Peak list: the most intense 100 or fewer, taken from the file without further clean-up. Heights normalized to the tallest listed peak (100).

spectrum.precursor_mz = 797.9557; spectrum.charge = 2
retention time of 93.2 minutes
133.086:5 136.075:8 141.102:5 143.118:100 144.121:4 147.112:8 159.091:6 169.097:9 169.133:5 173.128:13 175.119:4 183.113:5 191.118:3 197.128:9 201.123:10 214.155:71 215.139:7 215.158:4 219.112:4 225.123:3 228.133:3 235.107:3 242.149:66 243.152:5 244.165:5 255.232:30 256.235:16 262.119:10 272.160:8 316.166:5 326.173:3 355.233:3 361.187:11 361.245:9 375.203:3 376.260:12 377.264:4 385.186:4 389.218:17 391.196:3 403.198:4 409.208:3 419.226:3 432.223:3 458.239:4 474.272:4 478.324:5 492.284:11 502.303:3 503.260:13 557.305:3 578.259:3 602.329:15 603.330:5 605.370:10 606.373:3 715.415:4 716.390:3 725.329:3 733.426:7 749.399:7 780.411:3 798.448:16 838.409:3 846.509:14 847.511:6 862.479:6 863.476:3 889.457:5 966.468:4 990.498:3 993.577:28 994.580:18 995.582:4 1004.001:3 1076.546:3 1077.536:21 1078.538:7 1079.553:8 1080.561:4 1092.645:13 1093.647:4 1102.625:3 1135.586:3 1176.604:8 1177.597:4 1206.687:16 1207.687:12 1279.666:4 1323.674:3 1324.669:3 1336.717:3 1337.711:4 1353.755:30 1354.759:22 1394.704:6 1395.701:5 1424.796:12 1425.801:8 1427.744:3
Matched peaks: 147.112 = y1, 361.245 = y3, 492.284 = y4, 605.370 = y5, 733.426 = y6, 846.509 = y7, 993.577 = y8, 1092.645 = y9, 1206.687 = y10, 1353.755 = y11, 1424.796 = y12, 242.149 = b2, 389.218 = b3, 503.260 = b4, 602.329 = b5, 749.399 = b6, 862.479 = b7, 474.272 = y4-H2O, 715.415 = y6-H2O, 143.118 = a1, 214.155 = a2, 191.118 = int(AF-CO), 197.128 = int(TI-H2O), 215.139 = int(TI), 219.112 = int(AF), 262.119 = int(FN), 355.233 = int(LQL), 361.187 = int(FNV), 432.223 = int(AFNV), 502.303 = int(FLQL), 144.121 = a1 13C, 215.158 = a2 13C, 243.152 = b2 13C, 603.330 = b5 13C, 606.373 = y5 13C, 847.511 = y7 13C, 863.476 = b7 13C, 994.580 = y8 13C, 995.582 = y8 13C2, 1093.647 = y9 13C, 1207.687 = y10 13C, 1354.759 = y11 13C, 1425.801 = y12 13C
Top hit: (cam)-IAFNVFLQLMTIK 90%
PTMs: carbamidomethylation on the N-terminus
Precursor mass error: +1.0 ppm
Explained intensity: 65%
Cleavages seen: 11 of 12
Residues whose order the peaks leave open: T11-I12

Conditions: Sample origin: Drosophila melanogaster. Sample details: material: ovary; genotype: transgenic Zucchini-TurboID; treatment: bait: Zucchini-TurboID; extract: streptavidin-enriched biotinylated peptides. Digestion protease: trypsin. Acquired on Orbitrap Eclipse with HCD.